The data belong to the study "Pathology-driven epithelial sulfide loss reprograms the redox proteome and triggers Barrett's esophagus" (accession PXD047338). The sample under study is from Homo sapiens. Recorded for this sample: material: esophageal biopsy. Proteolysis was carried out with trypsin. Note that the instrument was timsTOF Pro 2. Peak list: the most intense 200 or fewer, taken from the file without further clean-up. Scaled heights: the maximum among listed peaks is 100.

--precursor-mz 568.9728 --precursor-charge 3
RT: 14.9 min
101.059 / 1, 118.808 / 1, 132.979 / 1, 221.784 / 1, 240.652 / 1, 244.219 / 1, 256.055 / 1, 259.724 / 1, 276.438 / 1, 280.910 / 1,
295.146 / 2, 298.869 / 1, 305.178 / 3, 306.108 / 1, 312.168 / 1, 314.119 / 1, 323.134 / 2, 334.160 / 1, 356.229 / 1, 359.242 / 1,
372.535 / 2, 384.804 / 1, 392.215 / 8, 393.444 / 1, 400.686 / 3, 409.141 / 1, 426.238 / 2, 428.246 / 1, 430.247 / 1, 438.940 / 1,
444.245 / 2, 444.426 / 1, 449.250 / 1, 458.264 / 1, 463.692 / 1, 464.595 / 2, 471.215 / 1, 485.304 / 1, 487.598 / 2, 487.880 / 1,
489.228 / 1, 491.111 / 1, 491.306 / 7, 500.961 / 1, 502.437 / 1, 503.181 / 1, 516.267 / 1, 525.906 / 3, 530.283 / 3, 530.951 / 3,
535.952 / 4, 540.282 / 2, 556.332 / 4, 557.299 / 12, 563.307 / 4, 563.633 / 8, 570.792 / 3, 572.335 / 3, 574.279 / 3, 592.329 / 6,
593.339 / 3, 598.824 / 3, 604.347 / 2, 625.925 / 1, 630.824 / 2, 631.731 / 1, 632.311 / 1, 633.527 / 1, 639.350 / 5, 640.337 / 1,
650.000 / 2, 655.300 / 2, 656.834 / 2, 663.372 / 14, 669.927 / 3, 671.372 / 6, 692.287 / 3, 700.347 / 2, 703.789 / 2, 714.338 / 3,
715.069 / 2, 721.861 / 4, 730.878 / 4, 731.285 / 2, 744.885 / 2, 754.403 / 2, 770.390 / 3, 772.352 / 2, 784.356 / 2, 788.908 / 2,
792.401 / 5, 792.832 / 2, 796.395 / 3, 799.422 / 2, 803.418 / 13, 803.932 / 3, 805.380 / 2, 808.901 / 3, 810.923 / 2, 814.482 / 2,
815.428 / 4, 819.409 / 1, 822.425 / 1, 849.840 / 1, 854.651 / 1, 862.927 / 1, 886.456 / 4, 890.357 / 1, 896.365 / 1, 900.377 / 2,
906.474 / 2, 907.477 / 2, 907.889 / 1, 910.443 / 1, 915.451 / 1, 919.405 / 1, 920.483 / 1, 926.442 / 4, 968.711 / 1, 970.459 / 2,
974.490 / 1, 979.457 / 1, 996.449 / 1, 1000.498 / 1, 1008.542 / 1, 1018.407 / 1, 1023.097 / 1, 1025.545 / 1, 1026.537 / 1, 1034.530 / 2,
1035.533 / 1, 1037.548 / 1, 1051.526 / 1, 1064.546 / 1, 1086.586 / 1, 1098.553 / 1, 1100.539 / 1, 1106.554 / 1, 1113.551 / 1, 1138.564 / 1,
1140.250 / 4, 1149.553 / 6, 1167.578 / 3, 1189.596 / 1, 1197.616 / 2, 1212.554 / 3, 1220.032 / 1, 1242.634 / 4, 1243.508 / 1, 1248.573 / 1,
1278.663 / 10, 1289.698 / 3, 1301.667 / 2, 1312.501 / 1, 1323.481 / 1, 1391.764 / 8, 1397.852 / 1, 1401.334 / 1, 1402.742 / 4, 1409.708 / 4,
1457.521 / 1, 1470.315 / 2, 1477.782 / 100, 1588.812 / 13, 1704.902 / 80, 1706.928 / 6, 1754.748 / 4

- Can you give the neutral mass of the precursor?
  M = (m/z − 1.00728) × 3 = 1703.897 Da.

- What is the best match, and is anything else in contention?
  VQSLKDKNEATVSTGK (prob. 0.99)

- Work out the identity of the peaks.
  1477.78 y14, 1704.90 precursor, 663.37 y7, 803.42 y15++, 1588.81 y15-NH3, 557.30 b10++, 392.22 y4, 592.33 y6, 671.37 b6, 1149.55 y11, 792.40 y8, 639.35 y12++, 563.31 precursor-NH3+++, 730.88 y14-NH3++, 535.95 y15+++, 305.18 y3, 598.82 b11-H2O++, 444.25 internal-SLKD, 630.82 y12-NH3++, 1197.62 b11-NH3, 1034.53 y10, 428.25 b4, 485.30 internal-LKDK, 1035.53 y10 M+1